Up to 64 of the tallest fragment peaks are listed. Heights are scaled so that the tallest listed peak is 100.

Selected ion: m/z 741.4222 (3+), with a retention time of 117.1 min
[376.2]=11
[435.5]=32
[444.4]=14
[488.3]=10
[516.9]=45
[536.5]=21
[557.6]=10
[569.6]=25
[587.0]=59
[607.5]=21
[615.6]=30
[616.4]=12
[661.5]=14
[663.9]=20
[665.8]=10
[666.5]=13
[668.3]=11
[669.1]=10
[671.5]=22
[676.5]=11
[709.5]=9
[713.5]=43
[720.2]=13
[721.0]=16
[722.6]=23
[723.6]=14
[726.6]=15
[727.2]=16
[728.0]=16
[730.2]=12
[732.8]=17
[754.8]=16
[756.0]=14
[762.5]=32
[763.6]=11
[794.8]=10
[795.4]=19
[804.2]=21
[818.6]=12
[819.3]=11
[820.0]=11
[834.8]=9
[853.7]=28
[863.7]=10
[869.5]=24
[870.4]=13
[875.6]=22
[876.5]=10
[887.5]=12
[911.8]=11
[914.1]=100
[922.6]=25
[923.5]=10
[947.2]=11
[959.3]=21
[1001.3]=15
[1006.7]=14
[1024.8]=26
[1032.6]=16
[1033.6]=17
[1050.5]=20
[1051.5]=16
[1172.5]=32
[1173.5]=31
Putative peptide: [TMT6plex]-AIATTVTYPMQTVQSILR
P(correct): 90%
Lower-ranked matches: -
Modified residues: a TMT 6/10/11-plex tag on the N-terminus
Elemental formula: C96[13C]4H169N24[15N]O29S
Error: +4.7 ppm
Matched intensity: 22%
Bonds covered: 7 of 17
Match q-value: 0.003
Source protein: Peroxisomal membrane protein PMP34 (Slc25a17, O70579)
Peak annotations: y10(2+) at 587.0, y10 at 1172.5, b17(2+) at 1024.8, y15(2+) or b7-18 at 869.5, b13(2+) at 804.2, b8 at 1050.5, b8-18 at 1032.6, b8 M+1 at 1051.5, b7 at 887.5, y11(2+) at 668.3, b15(2+) at 911.8, y14(2+) at 819.3, y4 at 488.3

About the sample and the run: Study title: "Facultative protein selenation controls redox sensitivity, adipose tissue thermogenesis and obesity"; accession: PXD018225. In terms of species, the sample is from Mus musculus. The sample was digested using trypsin. Instrument used: LTQ Orbitrap Velos. Fragmentation used: CID. Fragment masses are of low resolution, good to about 0.5 m/z.